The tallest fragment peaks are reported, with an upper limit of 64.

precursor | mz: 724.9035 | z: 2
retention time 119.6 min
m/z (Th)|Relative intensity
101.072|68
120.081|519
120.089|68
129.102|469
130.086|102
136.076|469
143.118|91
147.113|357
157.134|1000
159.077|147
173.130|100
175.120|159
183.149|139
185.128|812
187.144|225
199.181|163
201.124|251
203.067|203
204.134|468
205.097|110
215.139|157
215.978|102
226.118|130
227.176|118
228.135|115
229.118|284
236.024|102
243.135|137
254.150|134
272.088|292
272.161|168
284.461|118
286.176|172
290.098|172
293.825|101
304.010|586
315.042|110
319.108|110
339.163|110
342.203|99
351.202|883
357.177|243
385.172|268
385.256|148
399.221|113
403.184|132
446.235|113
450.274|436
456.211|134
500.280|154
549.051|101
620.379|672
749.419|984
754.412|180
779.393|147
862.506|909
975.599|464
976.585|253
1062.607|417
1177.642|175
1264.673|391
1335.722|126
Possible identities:
1. LASN(+0.98)SLLEGLVFGK (99%)
Formula: C66H109N15O21
Explained intensity: 70%
Cleavages seen: 12 of 13
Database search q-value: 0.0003
From protein: L-aspartate oxidase (nadB, A0AAI8MNY0)
Neutral mass: 1447.792 Da
Residues whose order the peaks leave open: G9-L10
Peak annotations: 147.113 (y1) | 204.134 (y2) | 351.202 (y3) | 450.274 (y4) | 620.379 (y6) | 749.419 (y7) | 862.506 (y8) | 975.599 (y9) | 1062.607 (y10) | 1177.642 (y11) | 1264.673 (y12) | 1335.722 (y13) | 185.128 (b2) | 272.161 (b3) | 129.102 (y1-H2O) | 130.086 (y1-NH3) | 254.150 (b3-H2O) | 456.211 (b5-H2O) | 157.134 (a2) | 159.077 (int(AS)) | 173.130 (int(SL-CO)) | 199.181 (int(LL-CO)) | 201.124 (int(SL)) | 203.067 (int(SN(+0.98))) | 205.097 (int(FG)) | 215.139 (int(LE-CO)) | 227.176 (int(LL)) | 243.135 (int(LE)) | 272.088 (int(SN(+0.98)S-H2O)) | 290.098 (int(SN(+0.98)S)) | 399.221 (int(EGLV)) | 403.184 (int(SN(+0.98)SL)) | 120.081 (imm F)

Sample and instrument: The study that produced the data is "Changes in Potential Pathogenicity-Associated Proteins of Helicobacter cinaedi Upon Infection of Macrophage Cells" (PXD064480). Sample source (organism): Helicobacter cinaedi CCUG 18818 = ATCC BAA-847. Bacterial cells lysed in SDS/urea, reduced with DTT, alkylated with iodoacetamide, trypsin digested, StageTip desalted; nanoLC on 50 cm C18 column, Q Exactive HF-X DDA top-15 HCD; Mascot and X! Tandem search. Conditions of this sample: strain: ATCC BAA-847. Proteins were digested with trypsin.